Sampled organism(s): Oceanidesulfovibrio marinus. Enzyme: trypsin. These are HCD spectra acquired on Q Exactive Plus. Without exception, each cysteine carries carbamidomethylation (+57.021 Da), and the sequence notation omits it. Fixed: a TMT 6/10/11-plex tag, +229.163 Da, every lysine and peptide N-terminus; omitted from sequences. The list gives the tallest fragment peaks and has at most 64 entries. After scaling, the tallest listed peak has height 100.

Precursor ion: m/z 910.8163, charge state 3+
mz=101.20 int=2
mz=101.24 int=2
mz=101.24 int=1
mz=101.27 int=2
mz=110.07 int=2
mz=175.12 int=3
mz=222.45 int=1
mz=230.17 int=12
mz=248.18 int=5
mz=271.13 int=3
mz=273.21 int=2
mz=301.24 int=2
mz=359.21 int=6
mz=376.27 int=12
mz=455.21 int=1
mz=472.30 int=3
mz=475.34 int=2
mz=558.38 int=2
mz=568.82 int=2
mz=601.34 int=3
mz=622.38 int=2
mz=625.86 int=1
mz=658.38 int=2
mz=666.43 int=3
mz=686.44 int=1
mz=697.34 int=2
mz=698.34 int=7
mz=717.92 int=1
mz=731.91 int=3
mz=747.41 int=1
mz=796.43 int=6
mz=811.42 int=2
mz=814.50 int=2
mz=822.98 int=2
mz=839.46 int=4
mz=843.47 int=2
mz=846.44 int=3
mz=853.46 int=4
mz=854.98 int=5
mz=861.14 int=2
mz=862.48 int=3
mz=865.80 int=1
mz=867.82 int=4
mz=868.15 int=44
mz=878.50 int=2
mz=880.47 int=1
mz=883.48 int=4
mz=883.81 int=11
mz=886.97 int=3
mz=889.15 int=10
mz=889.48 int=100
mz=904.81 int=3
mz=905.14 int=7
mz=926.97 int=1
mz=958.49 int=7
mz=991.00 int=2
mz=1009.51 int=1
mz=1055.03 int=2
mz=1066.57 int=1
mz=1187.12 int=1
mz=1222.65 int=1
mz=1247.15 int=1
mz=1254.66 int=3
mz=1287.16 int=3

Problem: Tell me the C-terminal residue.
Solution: Lysine (K).

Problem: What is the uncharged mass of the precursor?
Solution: M = (m/z − 1.00728) × 3 = 2729.427 Da.

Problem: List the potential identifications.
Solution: EIELEDKFENM(+15.99)GAQM(+15.99)VK 0.99

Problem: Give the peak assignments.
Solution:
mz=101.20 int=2 [unassigned]
mz=101.24 int=2 [unassigned]
mz=101.24 int=1 [unassigned]
mz=101.27 int=2 [unassigned]
mz=110.07 int=2 [unassigned]
mz=175.12 int=3 [unassigned]
mz=222.45 int=1 [unassigned]
mz=230.17 int=12 [whole tag]
mz=248.18 int=5 [unassigned]
mz=271.13 int=3 [unassigned]
mz=273.21 int=2 [unassigned]
mz=301.24 int=2 [unassigned]
mz=359.21 int=6 [b1]
mz=376.27 int=12 [y1]
mz=455.21 int=1 [unassigned]
mz=472.30 int=3 [b2]
mz=475.34 int=2 [y2]
mz=558.38 int=2 [y3-64]
mz=568.82 int=2 [unassigned]
mz=601.34 int=3 [b3]
mz=622.38 int=2 [y3]
mz=625.86 int=1 [unassigned]
mz=658.38 int=2 [b7^2]
mz=666.43 int=3 [unassigned]
mz=686.44 int=1 [y4-64]
mz=697.34 int=2 [unassigned]
mz=698.34 int=7 [unassigned]
mz=717.92 int=1 [unassigned]
mz=731.91 int=3 [b8^2]
mz=747.41 int=1 [unassigned]
mz=796.43 int=6 [b9^2]
mz=811.42 int=2 [unassigned]
mz=814.50 int=2 [y6-64]
mz=822.98 int=2 [unassigned]
mz=839.46 int=4 [unassigned]
mz=843.47 int=2 [b5]
mz=846.44 int=3 [unassigned]
mz=853.46 int=4 [b10^2]
mz=854.98 int=5 [y11-64^2]
mz=861.14 int=2 [unassigned]
mz=862.48 int=3 [unassigned]
mz=865.80 int=1 [unassigned]
mz=867.82 int=4 [unassigned]
mz=868.15 int=44 [unassigned]
mz=878.50 int=2 [y6]
mz=880.47 int=1 [unassigned]
mz=883.48 int=4 [unassigned]
mz=883.81 int=11 [unassigned]
mz=886.97 int=3 [y11^2]
mz=889.15 int=10 [unassigned]
mz=889.48 int=100 [precursor-64^3]
mz=904.81 int=3 [precursor-18^3]
mz=905.14 int=7 [precursor-17^3]
mz=926.97 int=1 [b11^2]
mz=958.49 int=7 [b6]
mz=991.00 int=2 [b13^2]
mz=1009.51 int=1 [unassigned]
mz=1055.03 int=2 [b14^2]
mz=1066.57 int=1 [unassigned]
mz=1187.12 int=1 [unassigned]
mz=1222.65 int=1 [unassigned]
mz=1247.15 int=1 [unassigned]
mz=1254.66 int=3 [unassigned]
mz=1287.16 int=3 [unassigned]

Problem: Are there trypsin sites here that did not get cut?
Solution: 1, namely after K7.

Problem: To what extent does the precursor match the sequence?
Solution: +1.7 ppm, based on a calculated m/z of 910.8148.